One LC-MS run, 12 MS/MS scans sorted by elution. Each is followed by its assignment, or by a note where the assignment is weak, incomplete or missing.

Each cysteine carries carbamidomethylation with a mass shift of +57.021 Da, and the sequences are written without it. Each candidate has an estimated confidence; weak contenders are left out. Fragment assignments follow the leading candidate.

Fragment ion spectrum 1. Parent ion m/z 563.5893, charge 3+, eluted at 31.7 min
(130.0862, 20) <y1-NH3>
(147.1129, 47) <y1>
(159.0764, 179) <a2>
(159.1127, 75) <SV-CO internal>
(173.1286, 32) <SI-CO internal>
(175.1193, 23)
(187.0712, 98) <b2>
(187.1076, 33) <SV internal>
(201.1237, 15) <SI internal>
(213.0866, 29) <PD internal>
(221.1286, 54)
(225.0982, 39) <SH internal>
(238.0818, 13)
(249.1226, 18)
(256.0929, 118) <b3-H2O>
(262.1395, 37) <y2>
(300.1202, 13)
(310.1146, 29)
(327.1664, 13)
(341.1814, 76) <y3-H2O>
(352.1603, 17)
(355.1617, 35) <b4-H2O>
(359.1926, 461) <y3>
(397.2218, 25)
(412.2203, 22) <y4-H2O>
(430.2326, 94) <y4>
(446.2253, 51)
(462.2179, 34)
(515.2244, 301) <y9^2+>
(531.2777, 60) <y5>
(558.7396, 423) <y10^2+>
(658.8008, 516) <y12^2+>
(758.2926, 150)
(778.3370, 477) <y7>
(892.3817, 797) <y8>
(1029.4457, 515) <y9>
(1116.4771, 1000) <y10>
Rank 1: N(+0.98)ASVSISHNSCTAPDK
Estimated probability: 90%
Lower-ranked matches: none found
PTMs: deamidation on N1
Elemental formula: C67H109N21O28S
Calculated monoisotopic mass: 1687.7472 Da
From protein: Receptor-type tyrosine-protein phosphatase C (PTPRC, P08575)

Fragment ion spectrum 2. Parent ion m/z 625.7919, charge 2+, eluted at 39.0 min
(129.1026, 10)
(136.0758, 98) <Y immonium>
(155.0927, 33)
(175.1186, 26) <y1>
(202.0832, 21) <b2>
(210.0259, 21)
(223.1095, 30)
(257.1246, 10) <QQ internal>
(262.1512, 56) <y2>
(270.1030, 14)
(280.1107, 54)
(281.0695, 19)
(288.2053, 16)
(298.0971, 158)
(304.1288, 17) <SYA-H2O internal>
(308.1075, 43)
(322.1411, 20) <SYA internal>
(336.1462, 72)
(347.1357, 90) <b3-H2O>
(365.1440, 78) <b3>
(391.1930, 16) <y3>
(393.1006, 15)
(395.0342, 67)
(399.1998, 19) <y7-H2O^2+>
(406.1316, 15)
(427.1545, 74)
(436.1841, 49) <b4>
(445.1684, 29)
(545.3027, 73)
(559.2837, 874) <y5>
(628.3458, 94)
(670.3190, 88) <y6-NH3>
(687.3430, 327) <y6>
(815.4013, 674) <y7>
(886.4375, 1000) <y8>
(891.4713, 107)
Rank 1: (+43.01)-ASYAQQPAESR
Estimated probability: 85%
Lower-ranked matches: anything else [15%]
PTMs: carbamylation on the N-terminus
Elemental formula: C51H79N17O20
Calculated monoisotopic mass: 1249.5687 Da
From protein: Basement membrane-specific heparan sulfate proteoglycan core protein (HSPG2, P98160)

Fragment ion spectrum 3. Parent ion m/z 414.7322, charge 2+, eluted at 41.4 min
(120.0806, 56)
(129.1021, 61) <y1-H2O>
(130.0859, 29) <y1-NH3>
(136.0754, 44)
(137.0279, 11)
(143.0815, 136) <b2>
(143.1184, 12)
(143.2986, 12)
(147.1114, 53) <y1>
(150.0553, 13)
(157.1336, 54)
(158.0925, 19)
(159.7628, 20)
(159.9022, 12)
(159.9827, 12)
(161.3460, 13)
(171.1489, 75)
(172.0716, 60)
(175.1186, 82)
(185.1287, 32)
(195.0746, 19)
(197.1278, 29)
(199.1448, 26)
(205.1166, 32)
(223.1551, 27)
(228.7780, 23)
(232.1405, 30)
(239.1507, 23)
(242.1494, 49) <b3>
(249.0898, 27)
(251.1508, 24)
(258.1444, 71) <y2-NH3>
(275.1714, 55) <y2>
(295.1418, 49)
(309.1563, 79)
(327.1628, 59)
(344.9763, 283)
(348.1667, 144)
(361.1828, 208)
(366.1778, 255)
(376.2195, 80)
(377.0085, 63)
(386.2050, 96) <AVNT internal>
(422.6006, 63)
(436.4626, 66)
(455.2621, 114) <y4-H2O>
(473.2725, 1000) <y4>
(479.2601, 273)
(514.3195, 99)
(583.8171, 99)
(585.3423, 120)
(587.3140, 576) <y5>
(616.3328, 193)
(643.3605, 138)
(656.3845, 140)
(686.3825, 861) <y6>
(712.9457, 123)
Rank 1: AAVNTPQK
Estimated probability: 80%
Lower-ranked matches: AAVNPTQK [15%]

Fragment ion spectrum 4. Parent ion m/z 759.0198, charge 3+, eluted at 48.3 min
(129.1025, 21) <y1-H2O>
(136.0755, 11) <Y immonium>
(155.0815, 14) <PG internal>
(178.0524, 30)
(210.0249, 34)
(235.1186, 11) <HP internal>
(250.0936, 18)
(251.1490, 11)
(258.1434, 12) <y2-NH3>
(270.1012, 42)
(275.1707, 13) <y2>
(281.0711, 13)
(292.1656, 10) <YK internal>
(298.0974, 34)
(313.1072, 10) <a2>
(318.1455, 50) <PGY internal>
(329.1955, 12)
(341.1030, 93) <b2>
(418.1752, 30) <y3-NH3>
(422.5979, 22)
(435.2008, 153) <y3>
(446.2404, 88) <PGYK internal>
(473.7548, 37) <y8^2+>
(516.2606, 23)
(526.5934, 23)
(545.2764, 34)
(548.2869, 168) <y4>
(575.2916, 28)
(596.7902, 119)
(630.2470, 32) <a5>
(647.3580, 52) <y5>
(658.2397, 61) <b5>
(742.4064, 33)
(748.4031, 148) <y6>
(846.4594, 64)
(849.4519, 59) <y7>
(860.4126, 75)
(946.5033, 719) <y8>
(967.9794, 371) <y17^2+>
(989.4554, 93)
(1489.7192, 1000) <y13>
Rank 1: (+43.01)-CHPGYKPTTDEPTTVICQK
Estimated probability: 85%
Lower-ranked matches: anything else [15%]
PTMs: carbamylation on the N-terminus
Elemental formula: C96H151N27O33S2
Calculated monoisotopic mass: 2274.0409 Da
From protein: C4b-binding protein alpha chain (C4BPA, P04003)

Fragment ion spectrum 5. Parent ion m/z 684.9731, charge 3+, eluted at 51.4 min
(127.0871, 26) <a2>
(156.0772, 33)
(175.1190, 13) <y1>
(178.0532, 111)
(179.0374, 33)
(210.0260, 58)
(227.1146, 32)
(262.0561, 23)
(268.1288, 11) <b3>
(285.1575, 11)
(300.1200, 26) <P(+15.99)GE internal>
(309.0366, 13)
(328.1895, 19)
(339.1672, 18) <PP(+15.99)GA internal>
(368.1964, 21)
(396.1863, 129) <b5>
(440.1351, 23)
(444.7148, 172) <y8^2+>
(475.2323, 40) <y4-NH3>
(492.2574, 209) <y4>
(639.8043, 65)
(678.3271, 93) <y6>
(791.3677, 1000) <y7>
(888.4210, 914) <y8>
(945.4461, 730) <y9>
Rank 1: GPP(+15.99)GAP(+15.99)GEMGPQGPP(+15.99)GEP(+15.99)GFR
Estimated probability: 35%
Lower-ranked matches: anything else [65%]

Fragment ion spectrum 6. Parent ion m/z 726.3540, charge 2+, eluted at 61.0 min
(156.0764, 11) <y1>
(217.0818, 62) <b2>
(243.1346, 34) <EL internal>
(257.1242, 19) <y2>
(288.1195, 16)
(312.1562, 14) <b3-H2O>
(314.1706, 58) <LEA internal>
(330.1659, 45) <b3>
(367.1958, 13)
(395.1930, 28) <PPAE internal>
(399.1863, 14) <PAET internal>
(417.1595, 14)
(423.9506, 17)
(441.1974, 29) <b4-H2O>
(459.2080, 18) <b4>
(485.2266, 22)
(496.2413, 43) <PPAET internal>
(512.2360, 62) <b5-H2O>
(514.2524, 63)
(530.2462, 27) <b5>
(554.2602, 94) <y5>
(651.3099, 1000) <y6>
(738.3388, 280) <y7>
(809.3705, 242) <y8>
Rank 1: SELEAIASPPAETH
Estimated probability: 99%
Lower-ranked matches: none found
PTMs: none
Elemental formula: C62H98N16O24
Calculated monoisotopic mass: 1450.6940 Da
From protein: Collagen alpha-1(XII) chain (COL12A1, Q99715)

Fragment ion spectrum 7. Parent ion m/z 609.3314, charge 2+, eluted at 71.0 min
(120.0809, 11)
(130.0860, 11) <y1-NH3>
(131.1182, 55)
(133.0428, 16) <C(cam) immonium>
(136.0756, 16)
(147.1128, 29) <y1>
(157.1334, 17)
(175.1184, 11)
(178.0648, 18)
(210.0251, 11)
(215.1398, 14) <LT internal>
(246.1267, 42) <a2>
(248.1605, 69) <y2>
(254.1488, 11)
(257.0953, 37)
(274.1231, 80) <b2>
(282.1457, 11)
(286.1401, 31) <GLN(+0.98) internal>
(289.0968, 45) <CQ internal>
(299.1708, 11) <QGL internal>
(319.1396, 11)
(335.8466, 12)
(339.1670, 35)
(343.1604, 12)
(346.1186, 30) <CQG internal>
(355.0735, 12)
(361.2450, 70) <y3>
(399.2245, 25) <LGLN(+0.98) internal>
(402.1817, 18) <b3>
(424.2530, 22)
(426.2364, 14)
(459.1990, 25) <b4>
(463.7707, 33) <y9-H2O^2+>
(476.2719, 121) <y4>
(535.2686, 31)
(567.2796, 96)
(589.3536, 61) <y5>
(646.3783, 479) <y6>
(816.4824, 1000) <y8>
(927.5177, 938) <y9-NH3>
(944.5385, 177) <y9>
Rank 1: LCQGLGLN(+0.98)LTK
Estimated probability: 99%
Lower-ranked matches: none found
PTMs: deamidation on N8
Elemental formula: C52H92N14O17S
Calculated monoisotopic mass: 1216.6486 Da
From protein: L-amino-acid oxidase (IL4I1, Q96RQ9)

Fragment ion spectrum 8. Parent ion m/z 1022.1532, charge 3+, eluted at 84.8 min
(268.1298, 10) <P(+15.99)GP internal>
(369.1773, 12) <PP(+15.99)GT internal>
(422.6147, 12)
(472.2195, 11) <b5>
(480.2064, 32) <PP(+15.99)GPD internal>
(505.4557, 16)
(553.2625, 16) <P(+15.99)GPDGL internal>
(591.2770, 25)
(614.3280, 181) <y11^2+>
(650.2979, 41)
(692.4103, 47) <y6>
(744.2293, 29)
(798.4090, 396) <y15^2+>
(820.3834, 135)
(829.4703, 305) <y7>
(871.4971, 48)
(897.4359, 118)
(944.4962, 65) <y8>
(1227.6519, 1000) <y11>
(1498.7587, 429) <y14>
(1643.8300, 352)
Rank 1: GFP(+15.99)GPP(+15.99)GPDGLP(+15.99)GSMGPP(+15.99)GTPSVDHGFLVTR
Estimated probability: 30%
Lower-ranked matches: anything else [70%]

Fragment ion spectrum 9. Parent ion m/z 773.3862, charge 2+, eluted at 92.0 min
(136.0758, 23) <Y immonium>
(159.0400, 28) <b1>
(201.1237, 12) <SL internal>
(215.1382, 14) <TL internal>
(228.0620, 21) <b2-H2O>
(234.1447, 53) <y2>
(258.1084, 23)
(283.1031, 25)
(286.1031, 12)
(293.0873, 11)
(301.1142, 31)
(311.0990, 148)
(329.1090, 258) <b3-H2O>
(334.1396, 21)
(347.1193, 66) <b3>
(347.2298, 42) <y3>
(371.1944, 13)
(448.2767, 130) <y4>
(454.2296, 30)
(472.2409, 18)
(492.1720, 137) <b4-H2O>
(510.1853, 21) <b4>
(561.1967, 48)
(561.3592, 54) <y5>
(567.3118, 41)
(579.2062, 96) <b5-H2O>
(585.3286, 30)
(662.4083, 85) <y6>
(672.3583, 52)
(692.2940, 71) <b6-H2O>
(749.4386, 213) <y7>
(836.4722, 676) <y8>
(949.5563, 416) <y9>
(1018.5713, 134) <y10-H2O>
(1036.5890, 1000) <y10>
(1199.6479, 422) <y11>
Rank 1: (+43.01)-DSTYSLSSTLTLSK
Estimated probability: 90%
Lower-ranked matches: none found
PTMs: carbamylation on the N-terminus
Elemental formula: C65H108N16O27
Calculated monoisotopic mass: 1544.7570 Da

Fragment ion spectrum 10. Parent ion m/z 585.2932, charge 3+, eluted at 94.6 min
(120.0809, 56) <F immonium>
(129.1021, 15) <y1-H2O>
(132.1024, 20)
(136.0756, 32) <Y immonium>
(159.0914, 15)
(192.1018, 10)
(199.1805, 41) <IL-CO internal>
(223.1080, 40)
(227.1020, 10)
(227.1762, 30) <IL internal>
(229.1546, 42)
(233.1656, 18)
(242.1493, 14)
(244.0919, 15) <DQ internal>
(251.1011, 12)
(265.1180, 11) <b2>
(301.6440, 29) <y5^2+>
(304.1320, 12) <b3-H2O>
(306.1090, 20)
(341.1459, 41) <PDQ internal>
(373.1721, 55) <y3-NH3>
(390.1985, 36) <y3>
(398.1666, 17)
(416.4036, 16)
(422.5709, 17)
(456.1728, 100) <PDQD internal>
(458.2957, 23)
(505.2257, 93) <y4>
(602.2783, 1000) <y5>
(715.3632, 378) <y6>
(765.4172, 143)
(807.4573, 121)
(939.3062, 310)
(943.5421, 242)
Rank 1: YTGN(+0.98)ASALFILPDQDK
Estimated probability: 90%
Lower-ranked matches: none found
PTMs: deamidation on N4
Elemental formula: C79H120N18O27
Calculated monoisotopic mass: 1752.8570 Da
From protein: Alpha-1-antichymotrypsin (SERPINA3, P01011)

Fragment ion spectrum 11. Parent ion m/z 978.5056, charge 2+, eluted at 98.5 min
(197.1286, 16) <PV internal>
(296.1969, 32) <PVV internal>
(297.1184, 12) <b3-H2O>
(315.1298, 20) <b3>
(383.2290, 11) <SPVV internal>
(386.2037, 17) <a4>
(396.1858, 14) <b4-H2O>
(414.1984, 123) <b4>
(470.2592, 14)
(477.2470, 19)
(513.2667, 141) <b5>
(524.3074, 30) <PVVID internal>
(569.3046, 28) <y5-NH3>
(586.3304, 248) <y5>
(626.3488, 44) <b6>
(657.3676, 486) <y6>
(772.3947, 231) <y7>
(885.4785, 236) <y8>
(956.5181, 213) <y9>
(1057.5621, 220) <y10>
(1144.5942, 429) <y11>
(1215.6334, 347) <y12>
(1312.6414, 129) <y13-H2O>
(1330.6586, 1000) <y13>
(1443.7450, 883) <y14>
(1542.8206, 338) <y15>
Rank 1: (+43.01)-SSPVVIDASTAIDAPSNLR
Estimated probability: 80%
Lower-ranked matches: anything else [20%]

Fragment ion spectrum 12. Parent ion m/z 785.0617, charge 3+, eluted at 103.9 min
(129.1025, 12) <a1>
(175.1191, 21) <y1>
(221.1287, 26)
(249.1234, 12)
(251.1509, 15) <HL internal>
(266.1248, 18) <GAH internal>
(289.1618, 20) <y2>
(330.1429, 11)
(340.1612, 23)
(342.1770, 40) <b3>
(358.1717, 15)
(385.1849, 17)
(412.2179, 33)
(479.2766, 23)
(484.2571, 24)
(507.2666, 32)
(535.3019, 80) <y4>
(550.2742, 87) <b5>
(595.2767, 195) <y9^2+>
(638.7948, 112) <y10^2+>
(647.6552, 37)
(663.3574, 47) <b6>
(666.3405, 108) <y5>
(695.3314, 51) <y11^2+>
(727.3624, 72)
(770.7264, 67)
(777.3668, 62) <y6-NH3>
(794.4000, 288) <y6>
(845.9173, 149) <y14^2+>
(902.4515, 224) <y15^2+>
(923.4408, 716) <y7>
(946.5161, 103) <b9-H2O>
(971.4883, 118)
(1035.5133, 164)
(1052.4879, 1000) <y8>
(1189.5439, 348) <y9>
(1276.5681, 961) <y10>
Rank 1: (+43.01)-LQGAHLTSILSHEEQMFVNR
Estimated probability: 90%
Lower-ranked matches: none found
PTMs: carbamylation on the N-terminus
Elemental formula: C101H161N31O32S
Calculated monoisotopic mass: 2352.1645 Da
From protein: Versican core protein (VCAN, P13611)

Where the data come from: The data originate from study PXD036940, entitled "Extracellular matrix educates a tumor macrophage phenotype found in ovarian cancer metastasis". Taxonomy: Homo sapiens. Conditions of this sample: clinical group: ovarian cancer metastasis; extract: ECM enrichment, urea solubilization, trypsin digest. The protease here was trypsin. Data acquired on Q Exactive.